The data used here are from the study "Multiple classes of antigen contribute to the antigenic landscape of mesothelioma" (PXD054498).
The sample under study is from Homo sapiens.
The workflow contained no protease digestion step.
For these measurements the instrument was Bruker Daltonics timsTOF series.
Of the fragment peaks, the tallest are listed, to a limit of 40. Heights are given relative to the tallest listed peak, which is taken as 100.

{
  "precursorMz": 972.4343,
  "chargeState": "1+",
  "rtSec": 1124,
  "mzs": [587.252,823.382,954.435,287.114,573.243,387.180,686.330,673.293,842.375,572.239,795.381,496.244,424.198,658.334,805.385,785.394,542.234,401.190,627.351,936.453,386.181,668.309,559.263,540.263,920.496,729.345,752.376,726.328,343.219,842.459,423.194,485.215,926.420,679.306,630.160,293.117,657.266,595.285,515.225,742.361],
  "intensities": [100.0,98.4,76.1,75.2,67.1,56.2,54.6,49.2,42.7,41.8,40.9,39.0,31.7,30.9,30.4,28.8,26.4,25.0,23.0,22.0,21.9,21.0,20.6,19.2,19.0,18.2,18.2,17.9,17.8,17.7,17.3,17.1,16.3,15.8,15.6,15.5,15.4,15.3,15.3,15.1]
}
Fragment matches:
  287.114 y(2)
  386.181 y(3)
  515.225 y(4)
  572.239 y(5)
  673.293 y(6)
  401.190 b(4)
  587.252 b(6)
  686.330 b(7)
  823.382 b(8)
  668.309 b(7)-18
  805.385 b(8)-18
  559.263 a(6)
  658.334 a(7)
  795.381 a(8)
  954.435 prec-18
  387.180 TGEV internal
  423.194 GEVH internal
Sequences that fit:
* GEITGEVHM (0.99)
Elemental formula: C40H65N11O15S; Precursor error: -11.5 ppm; Organism: Homo sapiens